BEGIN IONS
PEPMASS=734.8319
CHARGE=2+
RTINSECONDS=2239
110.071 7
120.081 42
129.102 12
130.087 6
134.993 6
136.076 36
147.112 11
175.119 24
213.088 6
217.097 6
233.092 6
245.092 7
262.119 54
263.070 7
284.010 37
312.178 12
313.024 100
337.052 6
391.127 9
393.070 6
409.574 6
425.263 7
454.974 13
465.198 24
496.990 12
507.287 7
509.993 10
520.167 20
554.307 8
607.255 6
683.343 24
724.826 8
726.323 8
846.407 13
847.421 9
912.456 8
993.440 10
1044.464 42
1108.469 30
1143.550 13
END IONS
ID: FNVDM(ox)YEEIHR
Match confidence: confident
Mods: oxidation on M5; Calculated monoisotopic mass: 1467.6453 Da; Matched intensity: 44%; Bonds covered: 9 of 10; Protein match: COP9 signalosome complex subunit 1 (GPS1, Q13098); Residues: 86-96; Organism: Homo sapiens; Precursor neutral mass: 1467.649 Da; Residues whose order the peaks leave open: F1-N2
Annotated peaks:
b(2): 262.119
F immonium: 120.081
Y immonium: 136.076
y(8): 1108.469
y(1): 175.119
y(5): 683.343
y(6): 846.407
y(9)-CH4SO: 1143.550
y(2): 312.178
y(7): 993.440
y(4): 554.307
parent-NH3++: 726.323
y(3): 425.263
H immonium: 110.071
int. DM(ox): 263.070
b(2)-NH3: 245.092

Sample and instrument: The sample analysed here came from Homo sapiens. These are HCD spectra.